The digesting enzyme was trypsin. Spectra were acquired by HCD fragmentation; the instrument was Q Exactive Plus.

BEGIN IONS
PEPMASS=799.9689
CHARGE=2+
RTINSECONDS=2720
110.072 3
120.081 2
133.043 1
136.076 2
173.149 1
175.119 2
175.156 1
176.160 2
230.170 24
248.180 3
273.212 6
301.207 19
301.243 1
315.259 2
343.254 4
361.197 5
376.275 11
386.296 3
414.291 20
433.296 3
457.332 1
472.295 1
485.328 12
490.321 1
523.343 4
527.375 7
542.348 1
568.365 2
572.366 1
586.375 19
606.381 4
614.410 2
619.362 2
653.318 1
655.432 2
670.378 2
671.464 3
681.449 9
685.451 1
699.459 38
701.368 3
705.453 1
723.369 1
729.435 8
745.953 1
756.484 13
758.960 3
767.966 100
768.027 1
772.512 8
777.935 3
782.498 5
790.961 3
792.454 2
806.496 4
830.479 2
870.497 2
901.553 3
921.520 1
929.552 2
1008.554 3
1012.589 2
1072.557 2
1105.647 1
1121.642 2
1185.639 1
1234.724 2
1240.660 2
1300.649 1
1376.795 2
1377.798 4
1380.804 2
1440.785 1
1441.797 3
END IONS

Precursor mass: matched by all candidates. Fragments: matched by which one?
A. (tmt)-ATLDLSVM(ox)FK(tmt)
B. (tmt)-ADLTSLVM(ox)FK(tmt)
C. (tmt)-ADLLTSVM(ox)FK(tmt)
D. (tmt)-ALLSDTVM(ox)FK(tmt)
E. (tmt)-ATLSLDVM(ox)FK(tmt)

(D)
Counting the matched b and y ions gives 6 for A, 6 for B, 6 for C, 13 for D and 6 for E.

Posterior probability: 0.99
Peak labels:
mz,ion
120.081,imm(F)
230.170,cleaved tag
273.212,a1
301.207,b1
376.275,y1
386.296,a2
414.291,b2
523.343,y2
527.375,b3
606.381,y3-CH4SO
614.410,b4
670.378,y3
705.453,y4-CH4SO
729.435,b5
767.966,parent-CH4SO^2
790.961,parent-H2O^2
806.496,y5-CH4SO
830.479,b6
870.497,y5
901.553,a7
921.520,y6-CH4SO
929.552,b7
1008.554,y7-CH4SO
1012.589,b8-CH4SO
1072.557,y7
1121.642,y8-CH4SO
1185.639,y8
1234.724,y9-CH4SO